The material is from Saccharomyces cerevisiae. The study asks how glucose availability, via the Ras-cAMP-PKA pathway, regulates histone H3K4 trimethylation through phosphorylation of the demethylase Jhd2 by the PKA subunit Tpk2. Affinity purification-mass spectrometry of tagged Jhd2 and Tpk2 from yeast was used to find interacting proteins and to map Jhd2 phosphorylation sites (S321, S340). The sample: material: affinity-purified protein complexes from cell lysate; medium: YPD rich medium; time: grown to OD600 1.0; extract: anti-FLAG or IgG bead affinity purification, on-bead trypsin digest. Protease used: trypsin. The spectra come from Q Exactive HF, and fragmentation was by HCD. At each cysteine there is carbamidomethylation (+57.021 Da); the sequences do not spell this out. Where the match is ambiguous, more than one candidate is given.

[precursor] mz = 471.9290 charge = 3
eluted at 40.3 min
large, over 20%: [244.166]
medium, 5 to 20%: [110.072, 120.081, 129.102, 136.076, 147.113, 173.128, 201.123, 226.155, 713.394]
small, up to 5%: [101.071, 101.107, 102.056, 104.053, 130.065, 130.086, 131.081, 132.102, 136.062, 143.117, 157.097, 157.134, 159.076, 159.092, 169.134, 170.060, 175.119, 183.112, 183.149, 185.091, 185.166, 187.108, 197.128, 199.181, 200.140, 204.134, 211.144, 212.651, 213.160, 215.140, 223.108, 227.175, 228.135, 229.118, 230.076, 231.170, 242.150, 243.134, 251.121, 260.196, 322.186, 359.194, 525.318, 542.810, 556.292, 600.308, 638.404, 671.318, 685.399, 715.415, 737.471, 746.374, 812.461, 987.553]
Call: SLEPSYVLHALGK (confidence 95%)
Modifications: none | Elemental formula: C65H104N16O19 | Calculated mass: 1412.7664 Da | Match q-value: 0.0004 | Measured neutral mass: 1412.765 Da | Termini: one end was not made by the enzyme | Order taken from the database: S1-L2, S5-Y6, H9-L11
Peak identities: 101.11 -> imm. K, 102.06 -> imm. E, 110.07 -> imm. H, 129.10 -> y1-H2O, 130.09 -> y1-NH3, 136.08 -> imm. Y, 147.11 -> y1, 173.13 -> a2, 183.11 -> b2-H2O, 187.11 -> y2-NH3, 201.12 -> b2, 204.13 -> y2, 525.32 -> y5, 542.81 -> y10 2+, 638.40 -> y6, 737.47 -> y7, 987.55 -> y9